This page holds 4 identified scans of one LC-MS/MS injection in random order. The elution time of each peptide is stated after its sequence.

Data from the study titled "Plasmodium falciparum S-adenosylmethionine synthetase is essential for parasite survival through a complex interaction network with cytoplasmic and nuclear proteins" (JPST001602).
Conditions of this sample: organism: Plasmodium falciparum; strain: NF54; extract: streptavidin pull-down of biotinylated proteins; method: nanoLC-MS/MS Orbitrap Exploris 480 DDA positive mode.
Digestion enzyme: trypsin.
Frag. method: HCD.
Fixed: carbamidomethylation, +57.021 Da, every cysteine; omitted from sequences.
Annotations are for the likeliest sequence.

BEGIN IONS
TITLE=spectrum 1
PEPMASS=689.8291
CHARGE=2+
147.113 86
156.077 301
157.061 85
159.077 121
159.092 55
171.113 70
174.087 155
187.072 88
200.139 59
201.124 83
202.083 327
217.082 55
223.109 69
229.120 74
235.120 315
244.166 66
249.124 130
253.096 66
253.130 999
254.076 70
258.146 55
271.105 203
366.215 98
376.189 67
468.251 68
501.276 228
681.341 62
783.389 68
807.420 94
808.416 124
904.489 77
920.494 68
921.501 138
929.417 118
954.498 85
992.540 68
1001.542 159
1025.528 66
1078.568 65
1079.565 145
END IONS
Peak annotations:
156.08 → y1+
253.13 → y2+
366.22 → y3+
681.34 → y5+
202.08 → b2+
235.12 → y2-H2O+
271.11 → b3-H2O+
174.09 → a2+
201.12 → int VE-CO
229.12 → int VE
376.19 → int FVE
159.09 → immonium W
Best hit: NSSYFVEWIPH
Posterior probability: 99%
RT: 37.3 min

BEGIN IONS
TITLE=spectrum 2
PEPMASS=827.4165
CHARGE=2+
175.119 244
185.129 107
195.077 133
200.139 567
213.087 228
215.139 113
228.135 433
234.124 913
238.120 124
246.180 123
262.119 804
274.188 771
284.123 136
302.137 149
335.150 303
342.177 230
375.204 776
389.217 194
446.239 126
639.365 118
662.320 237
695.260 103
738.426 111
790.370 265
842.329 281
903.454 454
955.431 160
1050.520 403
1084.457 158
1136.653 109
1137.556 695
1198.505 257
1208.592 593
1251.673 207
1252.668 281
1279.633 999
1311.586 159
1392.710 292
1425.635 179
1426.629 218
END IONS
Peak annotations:
175.12 → y1+
274.19 → y2+
389.22 → y3+
790.37 → y7+
903.45 → y8+
1050.52 → y9+
1137.56 → y10+
1208.59 → y11+
1279.63 → y12+
1392.71 → y13+
262.12 → b2+
375.20 → b3+
446.24 → b4+
234.12 → a2+
185.13 → int IA
Best hit: NFIAASFIQSADDVR
Posterior probability: 99%
RT: 36.1 min

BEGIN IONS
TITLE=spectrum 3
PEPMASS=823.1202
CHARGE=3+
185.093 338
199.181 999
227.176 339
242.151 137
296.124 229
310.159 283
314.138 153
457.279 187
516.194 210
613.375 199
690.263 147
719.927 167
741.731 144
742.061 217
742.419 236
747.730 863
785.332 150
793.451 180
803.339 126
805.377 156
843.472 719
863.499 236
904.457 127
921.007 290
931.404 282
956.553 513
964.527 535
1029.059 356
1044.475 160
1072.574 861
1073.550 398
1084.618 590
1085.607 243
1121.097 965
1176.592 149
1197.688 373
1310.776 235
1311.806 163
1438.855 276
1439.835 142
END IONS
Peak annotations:
457.28 → y4+
613.38 → y5+
742.42 → y6+
843.47 → y7+
956.55 → y8+
1084.62 → y9+
1197.69 → y10+
1310.78 → y11+
1438.86 → y12+
719.93 → y12++
863.50 → y15++
921.01 → y16++
964.53 → y17++
1029.06 → y18++
1072.57 → y19++
1121.10 → y20++
747.73 → y20+++
227.18 → b2+
199.18 → a2+
185.09 → int PS
242.15 → int IQ
296.12 → int PSE-H2O
314.14 → int PSE
516.19 → int PSESD
Best hit: ILPSESDSSIQLLQITERPNVK
Posterior probability: 99%
RT: 33.9 min

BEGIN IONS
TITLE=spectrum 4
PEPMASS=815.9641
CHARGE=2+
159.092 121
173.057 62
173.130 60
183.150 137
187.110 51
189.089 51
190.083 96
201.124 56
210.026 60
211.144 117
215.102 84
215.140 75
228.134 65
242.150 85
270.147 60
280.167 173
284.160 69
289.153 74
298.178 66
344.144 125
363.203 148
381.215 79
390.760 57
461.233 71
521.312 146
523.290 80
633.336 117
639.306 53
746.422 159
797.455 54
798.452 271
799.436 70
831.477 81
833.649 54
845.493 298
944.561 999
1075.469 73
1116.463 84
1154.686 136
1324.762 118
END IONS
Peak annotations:
190.08 → y2+
289.15 → y3+
633.34 → b6+
746.42 → b7+
845.49 → b8+
944.56 → b9+
521.31 → b10++
1154.69 → b11+
173.06 → y2-NH3+
1324.76 → b13-H2O+
201.12 → a2+
183.15 → int PL-CO
189.09 → int ST
211.14 → int PL
280.17 → int PLS-H2O
298.18 → int PLS
Best hit: IDGPHLIVVPLSTVGN
Posterior probability: 99%
RT: 39.1 min